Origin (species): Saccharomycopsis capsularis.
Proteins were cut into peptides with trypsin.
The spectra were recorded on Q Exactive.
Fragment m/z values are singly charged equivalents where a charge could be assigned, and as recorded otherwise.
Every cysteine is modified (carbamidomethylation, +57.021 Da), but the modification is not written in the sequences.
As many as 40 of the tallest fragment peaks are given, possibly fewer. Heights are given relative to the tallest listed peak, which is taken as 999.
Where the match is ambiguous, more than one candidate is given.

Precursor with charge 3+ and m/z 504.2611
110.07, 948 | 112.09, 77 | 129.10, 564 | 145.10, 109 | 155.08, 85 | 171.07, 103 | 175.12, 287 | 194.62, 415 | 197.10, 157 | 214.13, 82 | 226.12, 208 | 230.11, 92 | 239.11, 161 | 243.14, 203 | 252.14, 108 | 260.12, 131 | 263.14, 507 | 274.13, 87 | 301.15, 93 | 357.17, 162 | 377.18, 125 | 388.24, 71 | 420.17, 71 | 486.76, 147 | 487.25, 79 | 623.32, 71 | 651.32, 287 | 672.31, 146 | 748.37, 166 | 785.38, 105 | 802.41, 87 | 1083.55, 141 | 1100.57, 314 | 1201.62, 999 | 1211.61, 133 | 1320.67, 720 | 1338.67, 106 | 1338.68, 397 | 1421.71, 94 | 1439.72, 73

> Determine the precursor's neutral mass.
1509.761 Da, where the mass equals 3 times (m/z − 1.00728).

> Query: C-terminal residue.
Arginine, i.e. R.

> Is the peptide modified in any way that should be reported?
Yes, list deamidation on N11.

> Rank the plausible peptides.
ATHTQAVLGEN(deam)GRR [very strong]

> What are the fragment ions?
175.12  y1
388.24  y3
194.62  y3 2+
252.14  y4 2+
802.41  y7
486.76  y9 2+
1100.57  y10
1201.62  y11
1338.68  y12
1439.72  y13
672.31  y6-NH3
785.38  y7-NH3
1083.55  y10-NH3
1320.67  y12-H2O
1421.71  y13-H2O
155.08  b2-H2O
145.10  a2
214.13  int GR
230.11  int TQ
239.11  int TH
301.15  int TQA
110.07  imm(H)
112.09  imm(R-NH3)

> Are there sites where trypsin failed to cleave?
Uncut after R13; total 1.